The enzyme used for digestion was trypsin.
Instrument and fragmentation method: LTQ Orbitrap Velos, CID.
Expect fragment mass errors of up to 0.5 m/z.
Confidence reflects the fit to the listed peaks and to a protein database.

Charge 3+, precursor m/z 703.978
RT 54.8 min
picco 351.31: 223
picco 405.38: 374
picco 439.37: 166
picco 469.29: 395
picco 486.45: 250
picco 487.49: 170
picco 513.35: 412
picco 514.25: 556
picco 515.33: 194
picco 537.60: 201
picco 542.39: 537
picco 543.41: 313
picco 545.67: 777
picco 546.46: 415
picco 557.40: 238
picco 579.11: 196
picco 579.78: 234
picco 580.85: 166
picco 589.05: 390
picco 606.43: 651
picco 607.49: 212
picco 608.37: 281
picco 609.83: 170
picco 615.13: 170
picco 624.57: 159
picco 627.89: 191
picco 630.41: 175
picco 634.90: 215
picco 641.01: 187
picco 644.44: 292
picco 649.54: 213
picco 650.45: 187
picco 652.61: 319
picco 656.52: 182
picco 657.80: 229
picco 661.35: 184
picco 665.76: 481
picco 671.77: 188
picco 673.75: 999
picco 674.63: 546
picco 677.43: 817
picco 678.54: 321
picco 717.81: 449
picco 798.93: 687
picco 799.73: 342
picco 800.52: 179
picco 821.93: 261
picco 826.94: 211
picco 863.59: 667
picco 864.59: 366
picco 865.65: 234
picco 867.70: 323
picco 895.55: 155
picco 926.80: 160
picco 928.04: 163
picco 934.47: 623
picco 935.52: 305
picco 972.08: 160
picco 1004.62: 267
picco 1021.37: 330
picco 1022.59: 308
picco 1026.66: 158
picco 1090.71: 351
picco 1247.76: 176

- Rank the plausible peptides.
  {"DNFHYWASPEGSLHFM[+15.9949]R": 0.99}

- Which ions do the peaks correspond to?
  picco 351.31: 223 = unassigned
picco 405.38: 374 = unassigned
picco 439.37: 166 = unassigned
picco 469.29: 395 = y3
picco 486.45: 250 = unassigned
picco 487.49: 170 = unassigned
picco 513.35: 412 = unassigned
picco 514.25: 556 = b4
picco 515.33: 194 = b4 M+1
picco 537.60: 201 = unassigned
picco 542.39: 537 = unassigned
picco 543.41: 313 = unassigned
picco 545.67: 777 = y9++
picco 546.46: 415 = unassigned
picco 557.40: 238 = unassigned
picco 579.11: 196 = unassigned
picco 579.78: 234 = unassigned
picco 580.85: 166 = unassigned
picco 589.05: 390 = y10++
picco 606.43: 651 = y4
picco 607.49: 212 = y4 M+1
picco 608.37: 281 = unassigned
picco 609.83: 170 = unassigned
picco 615.13: 170 = unassigned
picco 624.57: 159 = y11++ or b10++
picco 627.89: 191 = y15+++
picco 630.41: 175 = unassigned
picco 634.90: 215 = unassigned
picco 641.01: 187 = unassigned
picco 644.44: 292 = unassigned
picco 649.54: 213 = unassigned
picco 650.45: 187 = unassigned
picco 652.61: 319 = unassigned
picco 656.52: 182 = unassigned
picco 657.80: 229 = unassigned
picco 661.35: 184 = unassigned
picco 665.76: 481 = y16+++
picco 671.77: 188 = unassigned
picco 673.75: 999 = unassigned
picco 674.63: 546 = unassigned
picco 677.43: 817 = b5
picco 678.54: 321 = b5 M+1
picco 717.81: 449 = y12++
picco 798.93: 687 = y13++
picco 799.73: 342 = unassigned
picco 800.52: 179 = unassigned
picco 821.93: 261 = unassigned
picco 826.94: 211 = unassigned
picco 863.59: 667 = y7
picco 864.59: 366 = y7 M+1
picco 865.65: 234 = unassigned
picco 867.70: 323 = y14++
picco 895.55: 155 = unassigned
picco 926.80: 160 = unassigned
picco 928.04: 163 = unassigned
picco 934.47: 623 = b7
picco 935.52: 305 = b7 M+1
picco 972.08: 160 = unassigned
picco 1004.62: 267 = unassigned
picco 1021.37: 330 = b8
picco 1022.59: 308 = unassigned
picco 1026.66: 158 = unassigned
picco 1090.71: 351 = unassigned
picco 1247.76: 176 = y11 or b10

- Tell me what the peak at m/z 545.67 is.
  m/z 545.67 = y9++; the last 9 residues (PEGSLHFMR), charge 2+.